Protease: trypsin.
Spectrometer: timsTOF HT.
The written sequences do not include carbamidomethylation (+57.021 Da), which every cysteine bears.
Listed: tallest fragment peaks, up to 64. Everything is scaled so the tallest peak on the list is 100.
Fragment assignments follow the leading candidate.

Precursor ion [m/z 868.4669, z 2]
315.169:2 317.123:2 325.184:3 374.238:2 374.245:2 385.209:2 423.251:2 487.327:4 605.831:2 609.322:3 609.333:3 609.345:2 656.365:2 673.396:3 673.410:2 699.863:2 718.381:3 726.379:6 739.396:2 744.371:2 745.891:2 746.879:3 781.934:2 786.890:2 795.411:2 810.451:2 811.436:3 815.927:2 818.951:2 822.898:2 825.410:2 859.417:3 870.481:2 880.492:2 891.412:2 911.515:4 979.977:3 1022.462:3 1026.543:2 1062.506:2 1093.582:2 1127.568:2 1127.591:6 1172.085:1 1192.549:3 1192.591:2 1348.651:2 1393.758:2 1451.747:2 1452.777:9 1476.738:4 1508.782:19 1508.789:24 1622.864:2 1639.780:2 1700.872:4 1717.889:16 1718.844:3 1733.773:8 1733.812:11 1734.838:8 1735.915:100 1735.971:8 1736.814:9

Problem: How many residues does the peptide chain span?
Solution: Peptide length = 16 residues.

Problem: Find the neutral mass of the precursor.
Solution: Neutral mass = 2 × (m/z − 1.00728) = 1734.919 Da.

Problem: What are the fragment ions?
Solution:
374.238  y3 +NIK
487.327  y4 +I
673.410  y5 +W
810.451  y6 +H
911.515  y7 +T
1026.543  y8 +D
1127.591  y9 +T
1451.747  y12 +PNL
726.379  y12 2+
1508.782  y13 +G
811.436  y14 2+ +I
609.333  b7
825.410  b9 +TD
1476.738  b14
795.411  b15 2+ +I
656.365  y5-NH3
745.891  y13-H2O 2+
786.890  b15-NH3 2+
1735.915  prec

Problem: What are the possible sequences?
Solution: GGIGPNLTDTHWINIK
Assignment confidence: 0.99

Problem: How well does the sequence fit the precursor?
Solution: Theory gives m/z 868.4599; the error is then +8.0 ppm.

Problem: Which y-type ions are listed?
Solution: y3, y4, y5, y6, y7, y8, y9, y12, y13 and y14.

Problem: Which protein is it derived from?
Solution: Cytochrome C (D1631_16555, A0A3M7TJY3), residues 206 to 221; the same sequence is also encoded elsewhere (other genes: 1).